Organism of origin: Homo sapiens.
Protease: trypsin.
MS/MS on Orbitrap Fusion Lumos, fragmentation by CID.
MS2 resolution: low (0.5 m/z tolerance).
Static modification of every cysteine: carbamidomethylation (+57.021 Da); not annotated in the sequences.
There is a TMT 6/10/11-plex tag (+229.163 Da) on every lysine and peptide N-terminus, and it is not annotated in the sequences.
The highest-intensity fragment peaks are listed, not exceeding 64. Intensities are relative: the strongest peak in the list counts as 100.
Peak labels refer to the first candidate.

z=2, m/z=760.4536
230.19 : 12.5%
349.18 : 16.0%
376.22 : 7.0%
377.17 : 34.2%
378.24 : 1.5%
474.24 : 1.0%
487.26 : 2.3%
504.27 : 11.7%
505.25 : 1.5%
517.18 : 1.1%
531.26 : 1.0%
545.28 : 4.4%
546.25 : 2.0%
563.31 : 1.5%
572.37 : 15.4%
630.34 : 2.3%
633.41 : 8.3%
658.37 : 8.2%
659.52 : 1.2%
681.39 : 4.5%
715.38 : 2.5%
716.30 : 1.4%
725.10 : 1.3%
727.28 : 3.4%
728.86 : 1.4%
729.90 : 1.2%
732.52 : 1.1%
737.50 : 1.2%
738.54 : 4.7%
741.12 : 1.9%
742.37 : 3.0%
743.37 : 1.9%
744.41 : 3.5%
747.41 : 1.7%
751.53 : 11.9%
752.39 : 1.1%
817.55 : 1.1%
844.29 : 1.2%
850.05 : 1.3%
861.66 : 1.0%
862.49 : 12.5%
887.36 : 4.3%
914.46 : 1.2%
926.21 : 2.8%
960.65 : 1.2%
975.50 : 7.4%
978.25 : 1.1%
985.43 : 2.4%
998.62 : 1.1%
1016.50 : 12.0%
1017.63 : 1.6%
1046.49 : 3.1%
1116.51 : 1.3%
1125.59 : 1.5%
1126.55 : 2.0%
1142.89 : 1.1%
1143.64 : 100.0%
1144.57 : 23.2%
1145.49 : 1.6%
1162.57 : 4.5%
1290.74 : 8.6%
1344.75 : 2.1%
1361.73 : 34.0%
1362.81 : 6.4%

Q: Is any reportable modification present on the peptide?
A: No, none to report.

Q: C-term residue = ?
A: Residue: lysine (K).

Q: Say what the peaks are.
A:
- y1, 376.22
- y2, 504.27
- y3, 633.41
- y5, 862.49
- y6, 975.50
- y7, 1046.49
- y8, 1143.64
- y8++, 572.37
- b1, 377.17
- b3, 545.28
- b4, 658.37
- b6, 887.36
- b7, 1016.50
- y2-NH3, 487.26
- y4-NH3, 744.41
- b5-NH3, 742.37
- a1, 349.18
- a4, 630.34
- p-H2O++, 751.53
- b1 isotope, 378.24
- y2 isotope, 505.25
- b3 isotope, 546.25
- b4 isotope, 659.52
- b7 isotope, 1017.63

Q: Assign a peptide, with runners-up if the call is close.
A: FPALTQEQK
Conf.: secure

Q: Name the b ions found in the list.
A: b1, b3, b4, b6 and b7.

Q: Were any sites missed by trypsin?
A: No, none.